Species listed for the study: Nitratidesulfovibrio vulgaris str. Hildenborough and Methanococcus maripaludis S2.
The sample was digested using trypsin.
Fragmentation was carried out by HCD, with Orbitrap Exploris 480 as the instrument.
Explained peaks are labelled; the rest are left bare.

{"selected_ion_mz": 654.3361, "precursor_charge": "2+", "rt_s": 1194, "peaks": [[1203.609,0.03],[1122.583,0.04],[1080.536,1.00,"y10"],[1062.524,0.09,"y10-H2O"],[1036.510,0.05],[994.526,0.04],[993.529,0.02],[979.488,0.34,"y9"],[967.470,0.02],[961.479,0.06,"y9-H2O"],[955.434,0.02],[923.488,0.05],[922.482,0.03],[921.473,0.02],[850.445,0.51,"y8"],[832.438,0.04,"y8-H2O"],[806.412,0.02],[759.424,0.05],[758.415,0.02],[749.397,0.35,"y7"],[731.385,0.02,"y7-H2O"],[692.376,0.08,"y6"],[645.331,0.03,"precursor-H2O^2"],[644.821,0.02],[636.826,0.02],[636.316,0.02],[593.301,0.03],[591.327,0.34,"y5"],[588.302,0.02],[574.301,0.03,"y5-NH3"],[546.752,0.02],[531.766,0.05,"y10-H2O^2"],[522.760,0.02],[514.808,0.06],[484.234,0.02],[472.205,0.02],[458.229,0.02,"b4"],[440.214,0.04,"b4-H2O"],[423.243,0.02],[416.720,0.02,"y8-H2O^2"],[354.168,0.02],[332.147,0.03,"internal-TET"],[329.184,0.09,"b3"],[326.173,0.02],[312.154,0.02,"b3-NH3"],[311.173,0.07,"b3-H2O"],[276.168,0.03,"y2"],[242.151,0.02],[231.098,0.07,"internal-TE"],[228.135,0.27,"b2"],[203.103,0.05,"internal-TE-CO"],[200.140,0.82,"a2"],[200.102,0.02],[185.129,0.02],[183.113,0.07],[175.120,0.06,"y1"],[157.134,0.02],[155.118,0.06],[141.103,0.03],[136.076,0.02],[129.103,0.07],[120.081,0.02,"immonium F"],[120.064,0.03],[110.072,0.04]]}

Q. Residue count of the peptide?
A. Length: 12 residues.

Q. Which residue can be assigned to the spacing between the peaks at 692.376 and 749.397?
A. The separation is 57.021, consistent with glycine (G) at residue mass 57.021.

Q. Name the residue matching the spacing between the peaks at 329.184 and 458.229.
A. A gap of 129.045 fits glutamate (E), residue mass 129.043.

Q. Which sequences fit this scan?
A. NITETGTPAFTR, firm

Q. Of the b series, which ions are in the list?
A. b2, b3 and b4.

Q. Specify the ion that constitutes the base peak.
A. m/z 1080.536 = y10; the last 10 residues (TETGTPAFTR), charge 1+.

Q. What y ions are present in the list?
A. y1, y2, y5, y6, y7, y8, y9 and y10.